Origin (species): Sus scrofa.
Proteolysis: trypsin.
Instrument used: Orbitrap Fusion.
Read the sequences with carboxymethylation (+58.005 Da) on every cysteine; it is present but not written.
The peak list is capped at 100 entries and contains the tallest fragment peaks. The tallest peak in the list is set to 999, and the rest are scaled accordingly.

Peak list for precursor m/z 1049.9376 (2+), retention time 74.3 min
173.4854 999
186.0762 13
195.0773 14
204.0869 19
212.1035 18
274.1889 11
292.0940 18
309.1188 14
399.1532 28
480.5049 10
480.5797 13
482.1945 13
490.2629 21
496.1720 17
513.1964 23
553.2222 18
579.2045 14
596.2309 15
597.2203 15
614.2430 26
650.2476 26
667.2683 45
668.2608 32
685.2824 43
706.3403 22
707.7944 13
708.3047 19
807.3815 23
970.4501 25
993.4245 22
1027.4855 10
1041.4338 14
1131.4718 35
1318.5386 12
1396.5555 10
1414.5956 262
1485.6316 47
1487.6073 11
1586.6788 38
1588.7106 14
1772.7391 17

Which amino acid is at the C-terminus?
Residue: arginine (R).

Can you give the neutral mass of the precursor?
2097.861 Da, where the mass equals 2 times (m/z − 1.00728).

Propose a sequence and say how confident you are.
NPDGETAPWCYTTDSEVR 99%

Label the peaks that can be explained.
y11: 1414.5956
y12: 1485.6316
b7-H2O: 667.2683
b7: 685.2824
y13: 1586.6788
y9: 1131.4718
b7-NH3: 668.2608
internal PDGE: 399.1532
b6: 614.2430
y8: 970.4501
b5: 513.1964
y7: 807.3815
y6: 706.3403
y4: 490.2629
b2: 212.1035
y15: 1772.7391
b5-NH3: 496.1720
b6-NH3: 597.2203
b6-H2O: 596.2309
b3-H2O: 309.1188
b2-NH3: 195.0773
precursor-NH3²⁺: 1041.4338
y11²⁺: 707.7944
y2: 274.1889

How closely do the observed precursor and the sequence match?
m/z (calc) = 1049.9366; error = +1.0 ppm.